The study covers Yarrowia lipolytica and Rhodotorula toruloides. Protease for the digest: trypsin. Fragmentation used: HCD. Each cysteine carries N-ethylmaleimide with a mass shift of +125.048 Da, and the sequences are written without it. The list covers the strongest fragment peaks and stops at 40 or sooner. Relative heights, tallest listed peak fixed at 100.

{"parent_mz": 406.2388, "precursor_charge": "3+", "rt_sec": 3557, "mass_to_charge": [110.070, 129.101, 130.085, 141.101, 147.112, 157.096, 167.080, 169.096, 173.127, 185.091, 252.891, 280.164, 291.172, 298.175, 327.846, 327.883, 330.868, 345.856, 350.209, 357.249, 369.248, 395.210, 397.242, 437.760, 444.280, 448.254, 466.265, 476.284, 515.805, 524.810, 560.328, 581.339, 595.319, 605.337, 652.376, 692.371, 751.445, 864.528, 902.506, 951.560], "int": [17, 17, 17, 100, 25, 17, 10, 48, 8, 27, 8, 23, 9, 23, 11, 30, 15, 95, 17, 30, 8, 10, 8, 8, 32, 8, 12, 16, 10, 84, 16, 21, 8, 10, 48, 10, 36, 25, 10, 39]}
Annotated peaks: 147.112 = y1 +K, 357.249 = y3 +PL, 444.280 = y4 +S, 581.339 = y5 +H, 291.172 = y5 2+, 652.376 = y6 +A, 751.445 = y7 +V, 864.528 = y8 +L, 951.560 = y9 +S, 476.284 = y9 2+, 524.810 = y10 2+ +P, 350.209 = y10 3+, 560.328 = y11 2+ +A, 169.096 = b2 +PA, 466.265 = b5 +PSL, 129.101 = y1-H2O, 130.085 = y1-NH3, 515.805 = y10-H2O 2+, 448.254 = b5-H2O, 141.101 = a2, 157.096 = int(PS-CO), 167.080 = int(PS-H2O), 185.091 = int(PS), 280.164 = int(PSL-H2O), 298.175 = int(PSL), 397.242 = int(PSLV), 605.337 = int(PSLVAH), 110.070 = immonium H
Candidate sequences:
1) PAPSLVAHSPLK 99%
Modifications: none
Molecular formula: C56H93N15O15
Monoisotopic mass: 1215.6976 Da
Explained intensity: 77%
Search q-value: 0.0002
Specificity: one end was not made by the enzyme